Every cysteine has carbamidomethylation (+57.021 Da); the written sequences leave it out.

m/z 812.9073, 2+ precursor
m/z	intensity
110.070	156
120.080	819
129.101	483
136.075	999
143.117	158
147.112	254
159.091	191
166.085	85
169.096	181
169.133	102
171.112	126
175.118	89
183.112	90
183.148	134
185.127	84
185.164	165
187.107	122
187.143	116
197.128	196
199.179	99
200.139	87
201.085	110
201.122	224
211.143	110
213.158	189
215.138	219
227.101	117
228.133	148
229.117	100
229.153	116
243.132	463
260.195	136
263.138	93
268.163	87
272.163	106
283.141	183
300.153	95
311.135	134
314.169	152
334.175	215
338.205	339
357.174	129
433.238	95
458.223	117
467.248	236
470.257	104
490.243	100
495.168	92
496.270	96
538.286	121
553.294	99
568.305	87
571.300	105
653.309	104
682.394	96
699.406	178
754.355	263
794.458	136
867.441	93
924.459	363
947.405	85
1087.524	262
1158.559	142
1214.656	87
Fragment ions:
129.101  y1-H2O
136.075  imm(Y)
147.112  y1
197.128  a2
260.195  y2
314.169  internal LEA
334.175  internal YGI
338.205  b3
467.248  b4
490.243  y4
495.168  internal TYDD
538.286  b5
653.309  y5
754.355  y6
867.441  y7
924.459  y8
1087.524  y9
1158.559  y10
Best candidate: (pyro)-QILEAYGITYDDIK, probability 99%
PTMs: cyclisation to pyroglutamate on the N-terminus
Monoisotopic mass: 1623.8032 Da
Cleavages seen: 10 of 13
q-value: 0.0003
Observed mass: 1623.800 Da

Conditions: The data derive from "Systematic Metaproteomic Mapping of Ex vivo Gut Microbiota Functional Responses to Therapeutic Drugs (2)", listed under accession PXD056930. The sample: organism: human gut metagenome; material: feces (ex vivo cultured gut microbiota). Proteolysis: trypsin. The instrument in this experiment was Orbitrap Exploris 480; ions were fragmented by HCD.